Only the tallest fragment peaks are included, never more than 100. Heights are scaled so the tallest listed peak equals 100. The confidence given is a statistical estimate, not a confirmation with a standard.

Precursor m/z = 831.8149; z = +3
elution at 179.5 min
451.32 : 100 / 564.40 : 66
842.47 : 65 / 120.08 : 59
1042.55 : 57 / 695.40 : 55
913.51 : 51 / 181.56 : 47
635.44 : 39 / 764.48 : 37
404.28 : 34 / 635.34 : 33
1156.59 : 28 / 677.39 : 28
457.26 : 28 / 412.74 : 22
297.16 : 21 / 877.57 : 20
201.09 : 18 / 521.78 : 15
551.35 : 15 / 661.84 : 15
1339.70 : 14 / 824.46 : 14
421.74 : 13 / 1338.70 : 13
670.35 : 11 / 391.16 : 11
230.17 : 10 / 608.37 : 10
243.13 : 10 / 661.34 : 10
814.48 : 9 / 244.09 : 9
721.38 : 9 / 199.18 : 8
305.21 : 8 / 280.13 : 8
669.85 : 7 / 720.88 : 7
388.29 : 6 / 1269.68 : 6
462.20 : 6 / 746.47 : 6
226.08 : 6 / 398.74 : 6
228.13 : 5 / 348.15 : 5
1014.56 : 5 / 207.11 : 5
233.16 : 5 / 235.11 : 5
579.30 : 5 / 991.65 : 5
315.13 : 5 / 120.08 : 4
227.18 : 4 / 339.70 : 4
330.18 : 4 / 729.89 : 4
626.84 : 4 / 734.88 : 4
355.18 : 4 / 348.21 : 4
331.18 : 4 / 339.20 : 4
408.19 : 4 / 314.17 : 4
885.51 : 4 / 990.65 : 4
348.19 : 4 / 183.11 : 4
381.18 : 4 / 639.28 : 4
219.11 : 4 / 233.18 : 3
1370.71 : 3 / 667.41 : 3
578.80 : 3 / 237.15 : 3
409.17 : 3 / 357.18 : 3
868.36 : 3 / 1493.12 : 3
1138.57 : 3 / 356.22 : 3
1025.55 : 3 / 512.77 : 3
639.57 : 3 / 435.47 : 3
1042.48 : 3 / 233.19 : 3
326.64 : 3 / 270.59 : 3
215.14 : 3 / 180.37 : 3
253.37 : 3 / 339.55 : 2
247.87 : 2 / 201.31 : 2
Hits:
1) [TMTpro]-VFGSFAENLSFLLEALK[TMTpro], probability 99%
Formula: C106[13C]14H187N21[15N]4O31; Mass error: +2.1 ppm; Explained intensity: 69%; Bonds covered: 15 of 16; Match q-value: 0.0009; Source protein: Origin recognition complex subunit 4 (ORC4, O43929); Protein positions: 128-144; Protein's organism: Homo sapiens; Residues the ladder does not order: S10-F11
Annotation: 451.32 -> y1 | 564.40 -> y2 | 635.44 -> y3 | 764.48 -> y4 | 877.57 -> y5 | 990.65 -> y6 | 404.28 -> b1 | 551.35 -> b2 | 608.37 -> b3 | 695.40 -> b4 | 842.47 -> b5 | 913.51 -> b6 | 1042.55 -> b7 | 1156.59 -> b8 | 1269.68 -> b9 | 746.47 -> y4-H2O | 677.39 -> b4-H2O | 824.46 -> b5-H2O | 1138.57 -> b8-H2O | 1338.70 -> b10-H2O | 667.41 -> a4 | 814.48 -> a5 | 885.51 -> a6 | 1014.56 -> a7 | 199.18 -> internal LL-CO | 201.09 -> internal AE | 207.11 -> internal SF-CO | 215.14 -> internal LE-CO | 219.11 -> internal FA | 226.08 -> internal EN-H2O | 227.18 -> internal LL | 228.13 -> internal NL | 235.11 -> internal SF | 243.13 -> internal LE | 244.09 -> internal EN | 314.17 -> internal LEA | 315.13 -> internal AEN | 330.18 -> internal LSF-H2O | 348.15 -> internal FAE | 348.19 -> internal LSF | 356.22 -> internal LLE | 357.18 -> internal ENL | 462.20 -> internal FAEN | 120.08 -> imm. F | 305.21 -> whole tag | 991.65 -> y6 isotope | 1339.70 -> b10-H2O isotope

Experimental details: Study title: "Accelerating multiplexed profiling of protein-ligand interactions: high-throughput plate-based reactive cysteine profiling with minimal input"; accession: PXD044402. Sample origin: Homo sapiens. Sample conditions: strain: HEK293T; material: cell lysate; extract: DBIA-labelled cysteine peptides, streptavidin enrichment. The digesting enzyme was trypsin. Data were collected with HCD fragmentation on Orbitrap Eclipse.